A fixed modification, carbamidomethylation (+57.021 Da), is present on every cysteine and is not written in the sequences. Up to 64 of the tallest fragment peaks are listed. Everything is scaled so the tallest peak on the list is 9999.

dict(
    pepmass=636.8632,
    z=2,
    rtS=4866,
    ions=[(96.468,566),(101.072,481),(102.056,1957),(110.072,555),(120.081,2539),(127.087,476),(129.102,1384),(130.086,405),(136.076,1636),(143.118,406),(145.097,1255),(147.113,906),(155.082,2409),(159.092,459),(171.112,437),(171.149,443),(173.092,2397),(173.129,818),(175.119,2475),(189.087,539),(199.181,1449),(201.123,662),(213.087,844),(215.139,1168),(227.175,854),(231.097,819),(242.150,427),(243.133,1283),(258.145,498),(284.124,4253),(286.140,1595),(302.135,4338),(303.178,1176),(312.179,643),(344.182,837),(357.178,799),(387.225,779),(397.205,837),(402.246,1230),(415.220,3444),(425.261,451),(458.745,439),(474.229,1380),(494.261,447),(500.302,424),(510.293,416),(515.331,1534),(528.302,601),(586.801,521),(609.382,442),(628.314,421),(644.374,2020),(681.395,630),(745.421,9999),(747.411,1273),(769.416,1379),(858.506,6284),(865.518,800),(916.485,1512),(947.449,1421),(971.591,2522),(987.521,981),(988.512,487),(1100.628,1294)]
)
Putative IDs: {"ATELITELVQR": "almost certain, 99%"}
Calculated monoisotopic mass: 1271.7085 Da | Order not shown by the fragments: A1-T2
Fragment ions:
101.072,Imm-Q
102.056,Imm-E
145.097,a2
155.082,b2-H2O
173.092,b2
175.119,y1
199.181,internal LI-CO
213.087,internal TE-H2O
215.139,internal IT
227.175,internal LI
231.097,internal TE
243.133,internal EL
284.124,b3-H2O
302.135,b3
303.178,y2
344.182,internal TEL
387.225,a4
397.205,b4-H2O
402.246,y3
415.220,b4
510.293,b5-H2O
515.331,y4
528.302,b5
644.374,y5
745.421,y6
858.506,y7
971.591,y8
1100.628,y9

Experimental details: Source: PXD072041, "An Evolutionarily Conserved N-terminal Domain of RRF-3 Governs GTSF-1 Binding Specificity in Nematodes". The study's record names Caenorhabditis briggsae and Pristionchus pacificus. The sample: material: whole animals (gravid adults); genotype: wild type; treatment: IgG control (rabbit IgG); time: adult; extract: immunoprecipitation. Proteins were subjected to digestion with trypsin. For these measurements the instrument was Q Exactive Plus and fragmentation was done by HCD.